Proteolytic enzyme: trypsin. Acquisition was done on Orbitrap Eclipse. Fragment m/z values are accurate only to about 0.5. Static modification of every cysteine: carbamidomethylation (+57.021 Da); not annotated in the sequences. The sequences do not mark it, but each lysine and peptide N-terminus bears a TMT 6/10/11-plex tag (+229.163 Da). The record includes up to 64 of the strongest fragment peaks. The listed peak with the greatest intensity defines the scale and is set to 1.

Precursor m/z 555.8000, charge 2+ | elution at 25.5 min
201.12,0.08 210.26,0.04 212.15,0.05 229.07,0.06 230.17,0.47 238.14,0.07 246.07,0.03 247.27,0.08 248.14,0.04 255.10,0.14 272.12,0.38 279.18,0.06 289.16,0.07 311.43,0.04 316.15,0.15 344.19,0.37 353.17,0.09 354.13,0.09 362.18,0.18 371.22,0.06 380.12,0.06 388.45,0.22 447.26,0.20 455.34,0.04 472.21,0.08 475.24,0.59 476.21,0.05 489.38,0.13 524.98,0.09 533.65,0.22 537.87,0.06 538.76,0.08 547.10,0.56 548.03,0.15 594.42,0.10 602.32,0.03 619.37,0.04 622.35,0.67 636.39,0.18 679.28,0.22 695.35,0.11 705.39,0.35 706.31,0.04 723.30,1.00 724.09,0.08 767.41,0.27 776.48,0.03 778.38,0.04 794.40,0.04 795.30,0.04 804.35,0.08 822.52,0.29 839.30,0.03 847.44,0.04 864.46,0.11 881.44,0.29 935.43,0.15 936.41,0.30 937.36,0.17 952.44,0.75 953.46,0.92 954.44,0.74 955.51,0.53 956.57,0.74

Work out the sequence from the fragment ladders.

Since the precursor at m/z 555.8000 has charge 2+, its neutral mass is 1109.585 Da.

The y ladder begins at 19.018 (water plus a proton) and is read from the C-terminus:
y2 289.16: +270.14 = possibly N + R
y4 489.38: +200.22 = possibly A + E, or L/I + S, or T + V
y5 636.39: +147.01 = F
y6 767.41: +131.02 = M
How far from the last y ion to MH+? 343.18 = N with the terminal +229.16

The b series is read from the N-terminus and starts from a proton (1.007):
b1 344.19: +343.18 = N with the terminal +229.16
b2 475.24: +131.05 = M
b3 622.35: +147.11 = F
b4 723.30: +100.95 = T
b5 822.52: +99.22 = V
b6 936.41: +113.89 = N
Subtract the last b ion from the whole peptide (MH+, less water): 156.17 = R

The peptide matched here is NMFTVNR; its mass is calculated as 1109.585 Da.

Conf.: almost certain, 99%
Peaks accounted for:
272.12	y2-NH3
289.16	y2
316.15	a1
344.19	b1
371.22	y3-NH3
447.26	a2
475.24	b2
476.21	b2+i
489.38	y4
547.10	parent-H2O²⁺
594.42	a3
619.37	y5-NH3
622.35	b3
636.39	y5
695.35	a4
705.39	b4-H2O
723.30	b4
767.41	y6
804.35	b5-H2O
822.52	b5
936.41	b6
937.36	b6+i